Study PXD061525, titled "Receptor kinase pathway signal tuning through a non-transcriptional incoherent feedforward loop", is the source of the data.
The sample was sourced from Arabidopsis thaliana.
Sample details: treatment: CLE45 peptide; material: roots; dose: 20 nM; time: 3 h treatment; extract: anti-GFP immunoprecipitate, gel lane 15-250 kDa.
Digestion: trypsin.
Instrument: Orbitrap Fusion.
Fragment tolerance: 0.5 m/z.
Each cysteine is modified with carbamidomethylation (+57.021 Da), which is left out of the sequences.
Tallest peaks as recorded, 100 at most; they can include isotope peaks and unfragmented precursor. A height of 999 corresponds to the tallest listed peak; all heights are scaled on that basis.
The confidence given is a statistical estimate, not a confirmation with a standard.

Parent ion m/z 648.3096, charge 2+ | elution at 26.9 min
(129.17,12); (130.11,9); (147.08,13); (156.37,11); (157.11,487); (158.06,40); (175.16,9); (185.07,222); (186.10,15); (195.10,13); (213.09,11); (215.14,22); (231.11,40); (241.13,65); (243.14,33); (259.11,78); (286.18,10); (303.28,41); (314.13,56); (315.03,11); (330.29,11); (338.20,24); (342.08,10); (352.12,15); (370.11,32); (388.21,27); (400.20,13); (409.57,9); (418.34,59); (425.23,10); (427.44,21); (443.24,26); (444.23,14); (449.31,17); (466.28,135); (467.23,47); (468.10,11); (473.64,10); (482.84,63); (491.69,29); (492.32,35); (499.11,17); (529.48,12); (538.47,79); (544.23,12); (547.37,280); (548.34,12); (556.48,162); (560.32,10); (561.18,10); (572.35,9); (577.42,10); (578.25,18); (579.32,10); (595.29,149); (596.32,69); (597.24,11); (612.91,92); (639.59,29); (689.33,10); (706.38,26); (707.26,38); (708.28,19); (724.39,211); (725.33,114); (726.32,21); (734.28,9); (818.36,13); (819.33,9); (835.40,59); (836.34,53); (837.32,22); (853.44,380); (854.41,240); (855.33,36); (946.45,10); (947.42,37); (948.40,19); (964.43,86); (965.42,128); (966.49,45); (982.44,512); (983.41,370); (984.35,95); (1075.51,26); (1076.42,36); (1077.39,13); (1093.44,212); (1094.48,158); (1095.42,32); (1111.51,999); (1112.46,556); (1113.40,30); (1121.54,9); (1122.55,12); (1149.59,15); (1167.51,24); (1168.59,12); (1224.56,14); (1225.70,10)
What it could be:
  AIEEEEEYRK (0.99)
Modifications: none; Calculated monoisotopic mass: 1294.6041 Da; Mass error: +0.4 ppm; Explained intensity: 77%; Backbone bonds with an ion: 8 of 9; Observed mass: 1294.605 Da; Order taken from the database: R9-K10
Peaks accounted for: 1111.51 y8, 1112.46 y8 iso1, 982.44 y7, 157.11 a2, 853.44 y6, 983.41 y7 iso1, 547.37 y8-H2O 2+, 854.41 y6 iso1, 185.07 b2, 1093.44 y8-H2O, 724.39 y5, 556.48 y8 2+, 595.29 y4, 466.28 y3, 965.42 y7-NH3 or a8, 725.33 y5 iso1, 612.91 y9 2+, 964.43 y7-H2O, 596.32 y4 iso1, 835.40 y6-H2O, 314.13 b3, 467.23 y3 iso1, 303.28 y2, 707.26 y5-NH3, 491.69 y7 2+, 706.38 y5-H2O, 443.24 b4, 427.44 y6 2+, 708.28 y5-NH3 iso1